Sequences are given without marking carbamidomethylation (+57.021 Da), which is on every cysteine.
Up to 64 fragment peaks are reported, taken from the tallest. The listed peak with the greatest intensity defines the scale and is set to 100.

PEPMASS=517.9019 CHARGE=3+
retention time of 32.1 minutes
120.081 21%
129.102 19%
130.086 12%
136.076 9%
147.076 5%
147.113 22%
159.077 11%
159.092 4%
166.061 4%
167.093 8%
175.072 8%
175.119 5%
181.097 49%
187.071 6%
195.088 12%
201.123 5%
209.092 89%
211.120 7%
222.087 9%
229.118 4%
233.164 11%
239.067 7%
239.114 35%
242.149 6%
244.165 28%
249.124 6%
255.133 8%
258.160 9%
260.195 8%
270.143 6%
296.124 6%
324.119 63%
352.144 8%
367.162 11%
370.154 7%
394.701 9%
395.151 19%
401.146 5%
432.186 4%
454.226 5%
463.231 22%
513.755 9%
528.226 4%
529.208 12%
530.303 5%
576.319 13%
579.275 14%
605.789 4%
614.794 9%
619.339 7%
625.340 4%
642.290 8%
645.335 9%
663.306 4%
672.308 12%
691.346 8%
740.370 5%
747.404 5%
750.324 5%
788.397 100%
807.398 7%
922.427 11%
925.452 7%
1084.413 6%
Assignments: y_1 +K = 147.113; y_2 +I = 260.195; y_5 +GMQ = 576.319; y_6 +D = 691.346; y_7 +P = 788.397; y_7^2+ = 394.701; y_8 +H = 925.452; y_8^2+ = 463.231; y_9^2+ +T = 513.755; y_10^2+ +M = 579.275; y_11^2+ +A = 614.794; y_12^2+ +D = 672.308; b_2 +(-17.03)-QP = 209.092; b_3 +D = 324.119; b_4 +A = 395.151; y_1-H2O = 129.102; y_1-NH3 = 130.086; y_8-H2O^2+ = 454.226; y_11-H2O^2+ = 605.789; y_12-H2O^2+ = 663.306; a_2 = 181.097; a_3 = 296.124; a_4 = 367.162; internal DA-CO = 159.077; internal DA = 187.071; internal TH-CO = 211.120; internal TH = 239.114; internal QI = 242.149; internal MTH-H2O = 352.144; internal MTH = 370.154; internal PDGM = 401.146; internal PDGMQ = 529.208; internal PDGMQI = 642.290
Putative peptide: (-17.03)-QPDAMTHPDGMQIK (0.99)
Chemical formula: C65H102N18O22S2; Calculated mass: 1550.6857 Da; Error: -1.2 ppm; Explained intensity: 72%; Backbone bonds with an ion: 10 of 13; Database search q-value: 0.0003; From protein: cAMP-activated global transcriptional regulator CRP (crp, P0ACK0); Organism: Escherichia coli; Precursor neutral mass: 1550.684 Da

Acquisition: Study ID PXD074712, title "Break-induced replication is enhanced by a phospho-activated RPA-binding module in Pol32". The study's record names Escherichia coli and Saccharomyces cerevisiae. Sample details: material: recombinant Trx-Pol32 RBM (aa 248-264) fusion protein expressed in E. coli; treatment: in vitro kinase reaction with TAP-tagged Cdc7. Enzymatic digestion was performed using trypsin. Recorded with HCD fragmentation (instrument: Orbitrap Exploris 480).